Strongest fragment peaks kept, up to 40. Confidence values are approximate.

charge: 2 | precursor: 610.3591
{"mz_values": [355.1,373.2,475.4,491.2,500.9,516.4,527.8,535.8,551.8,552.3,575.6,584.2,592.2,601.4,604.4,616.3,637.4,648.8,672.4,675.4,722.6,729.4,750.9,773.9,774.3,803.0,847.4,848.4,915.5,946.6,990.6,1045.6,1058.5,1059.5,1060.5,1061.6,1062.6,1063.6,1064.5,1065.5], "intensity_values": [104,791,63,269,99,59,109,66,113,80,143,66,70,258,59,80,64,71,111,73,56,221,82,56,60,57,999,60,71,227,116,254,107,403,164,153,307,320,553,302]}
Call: [TMTpro]-WIAGDVVR [0.99]
Mods: a TMTpro tag on the N-terminus
Formula: C50[13C]7H91N13[15N]2O14
Theoretical neutral mass: 1218.7045 Da
Matched intensity: 45%
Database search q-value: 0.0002
Source protein: Myo-inositol 2-dehydrogenase (KY5_7290, A0A291QL72)
Protein positions: 186-193
Protein's organism: Streptomyces formicae
Measured neutral mass: 1218.704 Da
Residues whose order the peaks leave open: G4-D5
Interpreted peaks: y3 (373.2), b1 (491.2), parent-18^2 (601.4), b2 (604.4), y6 (616.3), b3 (675.4), y7 (729.4), b5 (847.4), b5 13C (848.4), b6 (946.6), b7 (1045.6)

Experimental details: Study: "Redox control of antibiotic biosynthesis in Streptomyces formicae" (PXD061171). organism=Streptomyces formicae. Experimental condition: material: whole-cell biomass; medium: SFM agar; time: 5 days growth. The proteins were cleaved with trypsin. The spectra come from Orbitrap Eclipse, and fragmentation was by CID. Fragments were measured at unit resolution, so match them within 0.5 m/z.